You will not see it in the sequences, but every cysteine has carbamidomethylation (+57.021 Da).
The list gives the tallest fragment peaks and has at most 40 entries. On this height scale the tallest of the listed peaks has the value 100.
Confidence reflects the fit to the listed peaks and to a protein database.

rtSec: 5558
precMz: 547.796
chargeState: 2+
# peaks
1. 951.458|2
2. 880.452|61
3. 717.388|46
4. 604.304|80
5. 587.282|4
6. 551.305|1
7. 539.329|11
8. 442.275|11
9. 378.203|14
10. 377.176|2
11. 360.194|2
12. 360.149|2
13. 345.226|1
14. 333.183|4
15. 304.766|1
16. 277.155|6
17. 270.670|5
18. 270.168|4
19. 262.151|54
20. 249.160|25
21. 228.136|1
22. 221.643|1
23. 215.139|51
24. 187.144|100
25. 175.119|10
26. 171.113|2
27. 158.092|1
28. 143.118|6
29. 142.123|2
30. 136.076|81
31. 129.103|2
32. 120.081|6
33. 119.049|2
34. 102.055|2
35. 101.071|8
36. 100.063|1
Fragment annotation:
- y1, 175.119
- y2, 262.151
- y3, 377.176
- y6, 604.304
- y7, 717.388
- y8, 880.452
- b2, 215.139
- b3, 378.203
- y1-NH3, 158.092
- y3-NH3, 360.149
- y6-NH3, 587.282
- b3-H2O, 360.194
- a2, 187.144
- internal IG-CO, 143.118
- internal IG, 171.113
- internal IGG, 228.136
- internal LY-CO, 249.160
- internal LY, 277.155
- immonium Y, 136.076
Plausible peptides:
1) TLYIGGLDSR | 99%
Chemical formula: C48H79N13O16
Theoretical neutral mass: 1093.5768 Da
Matched intensity: 89%
Backbone bonds with an ion: 6 of 9
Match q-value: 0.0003

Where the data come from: Protein cleavage by trypsin. Instrument: Q Exactive.